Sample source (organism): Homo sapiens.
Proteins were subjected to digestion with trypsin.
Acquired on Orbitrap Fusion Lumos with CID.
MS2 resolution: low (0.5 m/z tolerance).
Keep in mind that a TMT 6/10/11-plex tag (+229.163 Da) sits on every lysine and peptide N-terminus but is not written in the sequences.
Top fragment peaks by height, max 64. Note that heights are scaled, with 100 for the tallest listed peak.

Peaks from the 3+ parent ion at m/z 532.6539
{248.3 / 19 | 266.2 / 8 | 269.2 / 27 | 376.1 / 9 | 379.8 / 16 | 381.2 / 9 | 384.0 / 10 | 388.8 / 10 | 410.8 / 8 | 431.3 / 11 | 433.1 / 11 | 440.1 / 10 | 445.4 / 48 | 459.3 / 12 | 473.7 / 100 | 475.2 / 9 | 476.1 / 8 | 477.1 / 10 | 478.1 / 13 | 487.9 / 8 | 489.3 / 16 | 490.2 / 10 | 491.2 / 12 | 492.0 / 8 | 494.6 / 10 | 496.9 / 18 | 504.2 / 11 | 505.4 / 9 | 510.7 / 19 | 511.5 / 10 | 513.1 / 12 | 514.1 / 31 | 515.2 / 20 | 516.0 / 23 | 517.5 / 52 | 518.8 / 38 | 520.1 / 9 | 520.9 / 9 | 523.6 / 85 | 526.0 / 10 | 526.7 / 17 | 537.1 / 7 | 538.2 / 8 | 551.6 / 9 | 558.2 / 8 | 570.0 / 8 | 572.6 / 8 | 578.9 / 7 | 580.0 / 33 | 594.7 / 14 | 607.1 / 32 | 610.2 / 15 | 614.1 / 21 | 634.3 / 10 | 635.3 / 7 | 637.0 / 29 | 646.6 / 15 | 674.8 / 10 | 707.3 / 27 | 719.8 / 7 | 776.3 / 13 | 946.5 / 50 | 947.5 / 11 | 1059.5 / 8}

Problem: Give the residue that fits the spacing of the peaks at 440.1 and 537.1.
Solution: Taking the difference yields 97.0, in agreement with proline (P), residue mass 97.1.

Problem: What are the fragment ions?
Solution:
* 269.2 = y5++
* 410.8 = y8++
* 440.1 = y4
* 445.4 = b6++
* 473.7 = b7++
* 517.5 = y10++
* 526.7 = precursor-H2O+++
* 537.1 = y5
* 570.0 = b9-H2O++
* 578.9 = b9++
* 707.3 = y7
* 776.3 = b5
* 946.5 = b7
* 947.5 = b7 iso1
* 1059.5 = b8

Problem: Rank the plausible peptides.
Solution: GQFTLIGIPPAPR (0.99)

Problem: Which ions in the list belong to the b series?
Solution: b5, b6, b7, b8 and b9.

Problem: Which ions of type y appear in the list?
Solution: y4, y5, y7, y8 and y10.

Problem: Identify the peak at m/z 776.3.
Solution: The ion at m/z 776.3 is b5, corresponding to the first 5 residues (GQFTL), charge 1+.